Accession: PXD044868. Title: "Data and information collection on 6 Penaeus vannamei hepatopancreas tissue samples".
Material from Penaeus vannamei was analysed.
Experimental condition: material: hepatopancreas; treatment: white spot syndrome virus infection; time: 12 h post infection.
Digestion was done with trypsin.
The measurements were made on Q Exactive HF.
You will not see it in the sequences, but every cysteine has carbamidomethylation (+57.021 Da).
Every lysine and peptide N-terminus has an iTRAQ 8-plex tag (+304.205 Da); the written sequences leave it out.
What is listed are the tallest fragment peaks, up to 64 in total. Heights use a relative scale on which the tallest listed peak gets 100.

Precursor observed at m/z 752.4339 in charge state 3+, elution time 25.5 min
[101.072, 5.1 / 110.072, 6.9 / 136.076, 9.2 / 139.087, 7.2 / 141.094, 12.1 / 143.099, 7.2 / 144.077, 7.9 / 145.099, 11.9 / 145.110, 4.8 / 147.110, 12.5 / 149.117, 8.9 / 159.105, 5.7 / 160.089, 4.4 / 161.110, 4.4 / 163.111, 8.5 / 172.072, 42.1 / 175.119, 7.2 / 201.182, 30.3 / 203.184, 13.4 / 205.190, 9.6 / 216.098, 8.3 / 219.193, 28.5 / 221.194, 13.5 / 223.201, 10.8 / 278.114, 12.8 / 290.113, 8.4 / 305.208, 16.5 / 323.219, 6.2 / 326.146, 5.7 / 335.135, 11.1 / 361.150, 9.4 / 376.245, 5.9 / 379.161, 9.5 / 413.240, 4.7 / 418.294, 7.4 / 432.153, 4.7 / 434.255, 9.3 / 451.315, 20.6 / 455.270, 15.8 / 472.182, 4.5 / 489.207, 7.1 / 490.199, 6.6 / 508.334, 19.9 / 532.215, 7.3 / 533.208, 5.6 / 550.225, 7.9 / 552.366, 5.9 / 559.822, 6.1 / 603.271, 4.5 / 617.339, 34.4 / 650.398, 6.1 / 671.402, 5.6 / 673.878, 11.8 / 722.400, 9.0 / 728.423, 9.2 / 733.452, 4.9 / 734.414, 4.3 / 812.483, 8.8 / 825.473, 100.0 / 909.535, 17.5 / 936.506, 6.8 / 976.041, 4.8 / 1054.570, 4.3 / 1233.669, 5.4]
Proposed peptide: EHKDN(deam)LPPYTK (99%)
Formula: C81[13C]21H163N24[15N]3O29; Mass error: +3.2 ppm; Explained intensity: 22%; Measured neutral mass: 2254.280 Da
Matched peaks:
m/z 110.07: H immonium
m/z 136.08: Y immonium
m/z 434.26: b1
m/z 451.32: y1
m/z 455.27: y5 2+
m/z 552.37: y2
m/z 559.82: b4 2+
m/z 617.34: b5 2+
m/z 673.88: b6 2+
m/z 722.40: b7 2+
m/z 812.48: y4
m/z 909.54: y5
m/z 1233.67: b5